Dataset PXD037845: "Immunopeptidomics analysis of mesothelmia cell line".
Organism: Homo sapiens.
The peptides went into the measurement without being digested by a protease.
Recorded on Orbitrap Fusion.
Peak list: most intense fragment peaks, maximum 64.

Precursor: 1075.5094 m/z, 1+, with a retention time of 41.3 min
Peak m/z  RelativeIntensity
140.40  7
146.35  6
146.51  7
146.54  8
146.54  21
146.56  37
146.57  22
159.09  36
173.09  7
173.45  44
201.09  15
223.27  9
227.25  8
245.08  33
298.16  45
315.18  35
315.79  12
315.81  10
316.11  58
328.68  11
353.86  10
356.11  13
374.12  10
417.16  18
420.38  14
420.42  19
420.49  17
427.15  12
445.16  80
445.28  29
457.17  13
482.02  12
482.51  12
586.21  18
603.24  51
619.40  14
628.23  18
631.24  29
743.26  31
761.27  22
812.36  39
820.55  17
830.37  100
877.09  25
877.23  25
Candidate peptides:
- AEDEWKAQV [0.99]
Modifications: none
Chemical formula: C47H70N12O17
Monoisotopic mass: 1074.4982 Da
Bonds covered: 5 of 8
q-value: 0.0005
Source protein: Nuclear mitotic apparatus protein 1 (NUMA1, Q14980)
Ion assignments: 445.28: y4; 201.09: b2; 316.11: b3; 445.16: b4; 631.24: b5; 830.37: b7; 427.15: b4-H2O; 812.36: b7-H2O; 173.09: a2; 417.16: a4; 603.24: a5; 356.11: internal EDE-H2O; 374.12: internal EDE; 159.09: imm W